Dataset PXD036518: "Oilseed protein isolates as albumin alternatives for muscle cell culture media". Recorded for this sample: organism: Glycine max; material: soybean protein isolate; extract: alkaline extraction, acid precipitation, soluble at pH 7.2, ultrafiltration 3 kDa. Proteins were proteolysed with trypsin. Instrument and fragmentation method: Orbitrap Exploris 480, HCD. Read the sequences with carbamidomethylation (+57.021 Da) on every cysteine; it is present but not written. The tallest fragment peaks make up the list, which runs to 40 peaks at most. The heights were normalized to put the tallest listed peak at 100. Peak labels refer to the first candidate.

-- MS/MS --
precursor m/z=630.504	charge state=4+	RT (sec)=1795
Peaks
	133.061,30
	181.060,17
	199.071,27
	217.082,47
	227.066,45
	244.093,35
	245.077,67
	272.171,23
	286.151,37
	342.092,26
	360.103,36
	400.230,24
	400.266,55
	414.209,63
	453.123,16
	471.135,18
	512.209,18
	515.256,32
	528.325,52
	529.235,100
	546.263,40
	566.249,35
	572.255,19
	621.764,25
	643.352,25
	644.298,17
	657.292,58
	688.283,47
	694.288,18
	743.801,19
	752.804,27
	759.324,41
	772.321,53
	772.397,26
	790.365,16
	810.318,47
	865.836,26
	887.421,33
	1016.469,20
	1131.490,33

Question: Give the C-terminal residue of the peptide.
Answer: Lysine, i.e. K.

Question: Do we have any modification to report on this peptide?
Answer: Nope.

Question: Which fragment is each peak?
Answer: y_3+ (400.27) | y_4+ (528.33) | y_5+ (643.35) | y_6+ (772.40) | y_7+ (887.42) | y_8+ (1016.47) | y_9+ (1131.49) | y_9++ (566.25) | y_11++ (688.28) | y_12++ (752.80) | y_13++ (810.32) | b_2+ (286.15) | b_3+ (414.21) | b_4+ (529.24) | b_5+ (657.29) | b_6+ (772.32) | y_10-H2O++ (621.76) | y_12-H2O++ (743.80) | y_14-NH3++ (865.84) | b_4-NH3+ (512.21) | internal DE-CO (217.08) | internal DE-H2O (227.07) | internal QD (244.09) | internal DE (245.08) | internal DED-H2O (342.09) | internal DED (360.10)

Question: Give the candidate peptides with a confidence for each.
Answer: REQDQDQDEDEDEDEDQPRK, probability 99%

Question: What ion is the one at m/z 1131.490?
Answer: The peak at m/z 1131.490 comes from y_9+, that is, the last 9 residues (DEDEDQPRK), charge 1+.